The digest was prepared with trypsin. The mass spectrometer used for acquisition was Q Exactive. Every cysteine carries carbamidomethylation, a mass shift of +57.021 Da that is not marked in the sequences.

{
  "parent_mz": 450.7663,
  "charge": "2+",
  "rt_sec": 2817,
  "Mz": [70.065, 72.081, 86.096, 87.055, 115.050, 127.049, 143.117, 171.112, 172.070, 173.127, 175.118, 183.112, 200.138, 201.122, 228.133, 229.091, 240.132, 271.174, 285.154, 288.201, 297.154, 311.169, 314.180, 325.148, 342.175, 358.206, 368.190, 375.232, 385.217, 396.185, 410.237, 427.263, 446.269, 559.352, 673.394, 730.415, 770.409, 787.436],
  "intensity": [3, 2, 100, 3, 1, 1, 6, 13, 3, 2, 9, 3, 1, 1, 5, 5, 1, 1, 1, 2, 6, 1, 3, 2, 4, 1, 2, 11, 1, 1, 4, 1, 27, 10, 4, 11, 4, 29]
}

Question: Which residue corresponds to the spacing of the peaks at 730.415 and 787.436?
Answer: The two peaks differ by 57.021; this matches glycine (G), residue mass 57.021.

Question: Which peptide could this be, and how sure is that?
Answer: LGGNLASIR 0.99

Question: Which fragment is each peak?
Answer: 86.10: imm L/I, 87.06: imm N, 115.05: int(GG), 143.12: a2, 171.11: b2, 172.07: int(GN), 173.13: int(SI-CO), 175.12: y1, 183.11: int(SI-H2O), 200.14: a3, 201.12: int(SI), 228.13: b3, 229.09: int(GGN), 271.17: y2-NH3, 285.15: int(GNL), 288.20: y2, 314.18: a4, 325.15: b4-NH3, 342.18: b4, 358.21: y3-NH3, 375.23: y3, 385.22: y8-H2O^2+, 446.27: y4, 559.35: y5, 673.39: y6, 730.42: y7, 770.41: y8-NH3, 787.44: y8

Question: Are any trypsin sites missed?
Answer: No site was missed.

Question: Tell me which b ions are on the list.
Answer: b2, b3 and b4.

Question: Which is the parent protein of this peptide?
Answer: Galactose-specific lectin nattectin-like (LOC115584950, A0A671U4X7), residues 65 to 73.